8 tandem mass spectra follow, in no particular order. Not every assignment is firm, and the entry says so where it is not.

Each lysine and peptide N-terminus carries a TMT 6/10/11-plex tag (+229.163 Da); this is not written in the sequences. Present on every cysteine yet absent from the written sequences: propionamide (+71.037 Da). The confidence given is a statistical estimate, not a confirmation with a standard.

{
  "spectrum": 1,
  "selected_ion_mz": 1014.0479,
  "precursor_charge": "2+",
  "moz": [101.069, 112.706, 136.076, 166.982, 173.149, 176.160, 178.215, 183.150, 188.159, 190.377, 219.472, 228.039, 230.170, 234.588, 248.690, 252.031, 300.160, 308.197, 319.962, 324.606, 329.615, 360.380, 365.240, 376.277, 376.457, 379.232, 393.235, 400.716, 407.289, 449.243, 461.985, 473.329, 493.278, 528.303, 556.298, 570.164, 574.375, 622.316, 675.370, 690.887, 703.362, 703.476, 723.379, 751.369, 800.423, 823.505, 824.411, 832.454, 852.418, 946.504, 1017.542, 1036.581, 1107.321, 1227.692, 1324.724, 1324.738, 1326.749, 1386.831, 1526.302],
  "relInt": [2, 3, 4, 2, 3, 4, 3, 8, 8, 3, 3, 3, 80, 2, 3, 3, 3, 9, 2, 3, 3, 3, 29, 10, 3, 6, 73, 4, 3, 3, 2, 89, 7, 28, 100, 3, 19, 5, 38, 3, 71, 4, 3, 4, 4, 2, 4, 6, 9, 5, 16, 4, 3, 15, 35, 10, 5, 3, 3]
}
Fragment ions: 376.277 = y1 +K, 473.329 = y2 +P, 574.375 = y3 +T, 832.454 = y5 +EE, 946.504 = y6 +N, 1017.542 = y7 +A, 1227.692 = y9 +PI, 1324.738 = y10 +P, 393.235 = b1 +Y, 556.298 = b2 +Y, 703.362 = b3 +F, 800.423 = b4 +P, 365.240 = a1, 528.303 = a2, 675.370 = a3, 308.197 = int. PPI, 379.232 = int. PPIA, 493.278 = int. PPIAN, 136.076 = Imm-Y, 230.170 = tag ion
Ranked matches: {"YYFPPIANEETPK": "99%"}
Elemental formula: C91[13C]8H145N17[15N]2O26
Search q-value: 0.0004
Taxon: Mus musculus
Order taken from the database: P5-I6

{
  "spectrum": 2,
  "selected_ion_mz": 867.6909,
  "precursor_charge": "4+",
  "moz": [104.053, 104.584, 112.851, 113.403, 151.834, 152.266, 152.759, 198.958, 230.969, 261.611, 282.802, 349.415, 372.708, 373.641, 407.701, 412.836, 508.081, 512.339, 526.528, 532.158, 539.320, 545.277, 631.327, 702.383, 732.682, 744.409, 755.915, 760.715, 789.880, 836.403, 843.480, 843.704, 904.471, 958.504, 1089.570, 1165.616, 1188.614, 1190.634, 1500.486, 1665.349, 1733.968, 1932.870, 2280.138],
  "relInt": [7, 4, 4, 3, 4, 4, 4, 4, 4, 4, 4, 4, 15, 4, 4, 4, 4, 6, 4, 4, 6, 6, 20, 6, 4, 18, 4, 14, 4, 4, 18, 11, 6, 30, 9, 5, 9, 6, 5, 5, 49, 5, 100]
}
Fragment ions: 539.320 = y5, 702.383 = y6 +Y, 2280.138 = y18, 760.715 = y18+++, 631.327 = b5, 744.409 = b6 +I, 843.480 = b7 +V, 958.504 = b8 +D, 1188.614 = b10 +MV, 1165.616 = b18++, 512.339 = int. PGK, 104.053 = Imm-M
Ranked matches: {"SGDAAIVDMVPGKPMCVESFSDYPPLGR": "90%"}
Elemental formula: C147[13C]8H245N35[15N]2O46S3
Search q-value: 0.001
Taxon: Mus musculus
Order taken from the database: S1-A5, M9-V10, P11-E18, S19-D22, P24-R28

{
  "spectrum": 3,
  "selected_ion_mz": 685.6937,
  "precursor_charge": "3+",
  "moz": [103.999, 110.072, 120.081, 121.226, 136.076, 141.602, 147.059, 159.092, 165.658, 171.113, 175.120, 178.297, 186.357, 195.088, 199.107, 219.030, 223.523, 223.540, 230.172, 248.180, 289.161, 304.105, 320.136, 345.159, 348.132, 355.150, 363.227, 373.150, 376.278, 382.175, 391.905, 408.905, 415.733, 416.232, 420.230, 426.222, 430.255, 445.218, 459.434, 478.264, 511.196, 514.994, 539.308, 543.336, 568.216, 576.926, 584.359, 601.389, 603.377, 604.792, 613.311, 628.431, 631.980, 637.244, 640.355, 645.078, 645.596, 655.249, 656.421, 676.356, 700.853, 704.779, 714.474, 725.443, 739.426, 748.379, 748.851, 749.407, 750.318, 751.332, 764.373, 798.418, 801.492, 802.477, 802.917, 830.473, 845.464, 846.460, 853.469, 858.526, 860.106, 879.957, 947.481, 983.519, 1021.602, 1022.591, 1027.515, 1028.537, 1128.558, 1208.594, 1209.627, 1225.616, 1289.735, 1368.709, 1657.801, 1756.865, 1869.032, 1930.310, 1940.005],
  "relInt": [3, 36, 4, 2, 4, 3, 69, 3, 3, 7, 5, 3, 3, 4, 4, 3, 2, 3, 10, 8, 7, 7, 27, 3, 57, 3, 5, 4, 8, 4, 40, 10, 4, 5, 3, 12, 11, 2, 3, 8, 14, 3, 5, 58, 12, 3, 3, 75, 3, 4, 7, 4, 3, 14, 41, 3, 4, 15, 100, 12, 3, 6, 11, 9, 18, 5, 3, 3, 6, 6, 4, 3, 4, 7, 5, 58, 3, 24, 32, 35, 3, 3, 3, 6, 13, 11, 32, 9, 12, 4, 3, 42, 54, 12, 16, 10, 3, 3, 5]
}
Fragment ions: 175.120 = y1 +R, 289.161 = y2 +N, 426.222 = y3 +H, 539.308 = y4 +I, 640.355 = y5 +T, 739.426 = y6 +V, 853.469 = y7 +N, 1027.515 = y8 +C, 1128.558 = y9 +T, 1225.616 = y10 +P, 613.311 = y10++, 430.255 = b2 +EA, 543.336 = b3 +L, 656.421 = b4 +I, 830.473 = b5 +C, 1208.594 = y10-NH3, 604.792 = y10-NH3++, 802.477 = a5, 110.072 = Imm-H, 230.172 = tag ion
Ranked matches: {"EALICPTCNVTIHNR": "99%"}
Elemental formula: C84[13C]4H148N25[15N]O26S2
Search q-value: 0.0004
Taxon: Mus musculus
Order taken from the database: E1-A2

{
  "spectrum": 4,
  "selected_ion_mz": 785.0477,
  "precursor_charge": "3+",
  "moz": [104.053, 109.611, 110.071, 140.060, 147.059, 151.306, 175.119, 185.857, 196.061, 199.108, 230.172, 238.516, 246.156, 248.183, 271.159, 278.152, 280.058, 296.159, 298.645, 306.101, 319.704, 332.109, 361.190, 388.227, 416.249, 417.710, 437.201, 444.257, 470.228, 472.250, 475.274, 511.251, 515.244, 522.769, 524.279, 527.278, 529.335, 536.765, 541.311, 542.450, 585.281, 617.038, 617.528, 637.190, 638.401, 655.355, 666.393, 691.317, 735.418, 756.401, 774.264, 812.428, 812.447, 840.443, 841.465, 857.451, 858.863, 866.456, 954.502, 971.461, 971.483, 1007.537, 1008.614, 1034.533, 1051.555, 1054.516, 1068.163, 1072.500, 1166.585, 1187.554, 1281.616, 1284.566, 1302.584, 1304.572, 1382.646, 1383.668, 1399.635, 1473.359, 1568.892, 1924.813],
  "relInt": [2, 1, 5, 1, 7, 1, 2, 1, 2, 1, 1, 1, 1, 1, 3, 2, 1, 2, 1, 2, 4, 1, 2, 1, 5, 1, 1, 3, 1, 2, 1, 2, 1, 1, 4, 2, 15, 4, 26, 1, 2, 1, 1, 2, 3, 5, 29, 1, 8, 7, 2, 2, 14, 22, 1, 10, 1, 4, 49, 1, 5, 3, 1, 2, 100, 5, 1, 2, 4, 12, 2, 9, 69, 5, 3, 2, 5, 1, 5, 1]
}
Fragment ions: 175.119 = y1 +R, 246.156 = y2 +A, 444.257 = y4 +PT, 541.311 = y5 +P, 271.159 = y5++, 655.355 = y6 +N, 756.401 = y7 +T, 857.451 = y8 +T, 954.502 = y9 +P, 1051.555 = y10 +P, 1166.585 = y11 +D, 1281.616 = y12 +D, 1382.646 = y13 +T, 416.249 = b1 +W, 529.335 = b2 +L, 666.393 = b3 +H, 840.443 = b4 +C, 971.483 = b5 +M, 536.765 = b6++ +T, 1187.554 = b7 +D, 1302.584 = b8 +D, 1399.635 = b9 +P, 524.279 = y5-NH3, 1034.533 = y10-NH3, 1054.516 = b6-H2O, 585.281 = b7-H2O++, 1284.566 = b8-H2O, 691.317 = b9-H2O++, 638.401 = a3, 812.447 = a4, 199.108 = int. PT, 278.152 = int. PPT-H2O, 296.159 = int. PPT, 332.109 = int. TDD, 511.251 = int. PPTTN, 104.053 = Imm-M, 110.071 = Imm-H, 230.172 = tag ion
Ranked matches: {"WLHCMTDDPPTTNPPTAR": "99%"}
Elemental formula: C99[13C]4H158N27[15N]O31S2
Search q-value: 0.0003
Taxon: Mus musculus
Order taken from the database: P15-T16

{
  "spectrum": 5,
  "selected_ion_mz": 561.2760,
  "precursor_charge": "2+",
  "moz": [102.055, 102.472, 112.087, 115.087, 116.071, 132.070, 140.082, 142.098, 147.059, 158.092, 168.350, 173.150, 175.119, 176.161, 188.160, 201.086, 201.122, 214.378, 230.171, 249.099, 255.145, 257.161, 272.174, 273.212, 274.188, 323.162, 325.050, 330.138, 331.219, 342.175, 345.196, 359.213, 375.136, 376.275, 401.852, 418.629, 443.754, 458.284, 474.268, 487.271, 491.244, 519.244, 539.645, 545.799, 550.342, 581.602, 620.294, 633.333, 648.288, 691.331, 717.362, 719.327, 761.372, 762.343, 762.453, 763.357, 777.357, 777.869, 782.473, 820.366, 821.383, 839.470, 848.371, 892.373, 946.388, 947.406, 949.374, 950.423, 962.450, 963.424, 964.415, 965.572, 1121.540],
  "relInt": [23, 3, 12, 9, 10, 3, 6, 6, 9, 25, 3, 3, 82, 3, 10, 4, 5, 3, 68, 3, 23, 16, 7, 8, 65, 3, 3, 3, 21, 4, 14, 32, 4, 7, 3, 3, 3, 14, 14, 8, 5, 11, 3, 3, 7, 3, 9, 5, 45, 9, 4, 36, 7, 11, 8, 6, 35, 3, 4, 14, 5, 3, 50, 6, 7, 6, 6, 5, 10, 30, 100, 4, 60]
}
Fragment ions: 175.119 = y1 +R, 274.188 = y2 +V, 474.268 = y4 +AE, 777.357 = y6 +CE, 345.196 = b1 +D, 519.244 = b2 +C, 648.288 = b3 +E, 719.327 = b4 +A, 848.371 = b5 +E, 158.092 = y1-NH3, 257.161 = y2-NH3, 491.244 = a2, 620.294 = a3, 691.331 = a4, 375.136 = int. CEA, 102.055 = Imm-E, 112.087 = Imm-R-NH3, 230.171 = tag ion
Ranked matches: {"DCEAEVR": "98%"}
Elemental formula: C42[13C]4H77N12[15N]O17S
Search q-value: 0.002
Order taken from the database: none

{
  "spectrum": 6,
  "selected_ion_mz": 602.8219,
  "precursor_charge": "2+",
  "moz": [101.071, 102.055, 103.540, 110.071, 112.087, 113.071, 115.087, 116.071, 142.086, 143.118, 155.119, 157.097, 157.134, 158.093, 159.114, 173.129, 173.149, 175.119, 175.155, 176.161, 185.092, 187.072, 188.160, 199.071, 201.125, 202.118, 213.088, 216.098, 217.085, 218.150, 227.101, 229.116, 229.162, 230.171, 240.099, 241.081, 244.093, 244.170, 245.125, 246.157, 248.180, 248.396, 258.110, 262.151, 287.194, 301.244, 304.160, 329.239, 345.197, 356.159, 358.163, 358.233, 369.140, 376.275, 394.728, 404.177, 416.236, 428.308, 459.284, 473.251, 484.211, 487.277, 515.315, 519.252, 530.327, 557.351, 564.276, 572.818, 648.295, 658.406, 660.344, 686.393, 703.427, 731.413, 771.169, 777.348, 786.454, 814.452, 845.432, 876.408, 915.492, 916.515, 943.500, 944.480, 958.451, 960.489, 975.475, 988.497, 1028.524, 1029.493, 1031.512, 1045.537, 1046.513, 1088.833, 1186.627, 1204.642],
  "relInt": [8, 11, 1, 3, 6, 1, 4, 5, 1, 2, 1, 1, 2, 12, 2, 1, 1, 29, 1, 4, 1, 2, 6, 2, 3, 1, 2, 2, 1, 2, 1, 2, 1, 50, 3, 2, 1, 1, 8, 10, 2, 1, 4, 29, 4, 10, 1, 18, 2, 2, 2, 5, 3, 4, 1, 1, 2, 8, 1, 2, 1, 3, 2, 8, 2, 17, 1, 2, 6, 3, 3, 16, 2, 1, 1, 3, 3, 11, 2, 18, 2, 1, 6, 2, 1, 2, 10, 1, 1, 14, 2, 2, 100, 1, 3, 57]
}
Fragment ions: 175.119 = y1 +R, 262.151 = y2 +S, 519.252 = y4 +QE, 648.295 = y5 +E, 876.408 = y7 +VE, 329.239 = b1 +V, 428.308 = b2 +V, 557.351 = b3 +E, 686.393 = b4 +E, 814.452 = b5 +Q, 943.500 = b6 +E, 158.093 = y1-NH3, 245.125 = y2-NH3, 301.244 = a1, 786.454 = a5, 1204.642 = precursor, 358.163 = int. VEE, 101.071 = Imm-Q, 102.055 = Imm-E, 112.087 = Imm-R-NH3, 230.171 = tag ion
Ranked matches: {"VVEEQESR": "99%"}
Elemental formula: C47[13C]4H86N13[15N]O19
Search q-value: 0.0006
Taxon: Mus musculus
Order taken from the database: none

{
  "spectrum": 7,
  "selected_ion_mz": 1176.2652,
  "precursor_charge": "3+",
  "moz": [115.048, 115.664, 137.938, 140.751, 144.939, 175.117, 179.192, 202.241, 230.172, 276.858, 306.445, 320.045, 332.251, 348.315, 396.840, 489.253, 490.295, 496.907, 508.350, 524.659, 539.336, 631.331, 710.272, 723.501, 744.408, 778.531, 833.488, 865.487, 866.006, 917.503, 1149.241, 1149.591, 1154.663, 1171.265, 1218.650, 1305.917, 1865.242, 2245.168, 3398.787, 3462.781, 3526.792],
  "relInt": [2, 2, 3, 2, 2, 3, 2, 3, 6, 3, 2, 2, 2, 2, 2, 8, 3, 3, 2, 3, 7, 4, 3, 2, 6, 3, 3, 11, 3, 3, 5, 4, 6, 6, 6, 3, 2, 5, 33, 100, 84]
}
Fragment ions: 175.117 = y1 +R, 539.336 = y5, 917.503 = y8 +SQY, 489.253 = b3 +SGD, 631.331 = b5 +AA, 744.408 = b6 +I, 1218.650 = b10, 865.487 = b13++ +PGK, 2245.168 = y18-CH4SO, 3526.792 = precursor, 230.172 = tag ion
Ranked matches: {"SGDAAIVEM(+15.99)VPGKPM(+15.99)CVESFSQYPPLGR": "60%", "another sequence or form": "40%"}

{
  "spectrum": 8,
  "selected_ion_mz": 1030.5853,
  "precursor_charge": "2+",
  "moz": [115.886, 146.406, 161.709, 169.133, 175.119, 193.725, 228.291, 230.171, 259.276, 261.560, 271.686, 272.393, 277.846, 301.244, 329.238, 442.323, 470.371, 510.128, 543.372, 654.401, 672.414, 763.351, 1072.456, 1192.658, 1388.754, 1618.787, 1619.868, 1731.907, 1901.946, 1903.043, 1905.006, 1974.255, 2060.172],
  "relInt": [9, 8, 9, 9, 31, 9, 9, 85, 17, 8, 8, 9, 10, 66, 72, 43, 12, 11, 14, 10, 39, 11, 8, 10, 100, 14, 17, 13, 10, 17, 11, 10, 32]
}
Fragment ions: 175.119 = y1 +R, 1388.754 = y13, 329.238 = b1 +V, 442.323 = b2 +L, 543.372 = b3 +T, 672.414 = b4 +E, 654.401 = b4-H2O, 301.244 = a1, 2060.172 = precursor, 230.171 = tag ion
Ranked matches: {"VLTEPVQSTSLVGMLTR": "90%"}
Elemental formula: C87[13C]4H159N22[15N]O28S
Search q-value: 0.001
Taxon: Mus musculus
Order taken from the database: P5-T16

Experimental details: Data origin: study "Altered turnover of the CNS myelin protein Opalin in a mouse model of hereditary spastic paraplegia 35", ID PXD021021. The origin of the sample is Mus musculus. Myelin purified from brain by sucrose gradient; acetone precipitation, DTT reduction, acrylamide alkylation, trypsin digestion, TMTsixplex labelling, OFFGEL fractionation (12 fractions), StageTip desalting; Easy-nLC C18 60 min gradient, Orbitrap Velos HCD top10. Proteins were subjected to digestion with trypsin. Instrument used: LTQ Orbitrap Velos. These are deconvoluted peaks, so an ion of higher charge, the precursor included, can appear at its 1+ m/z.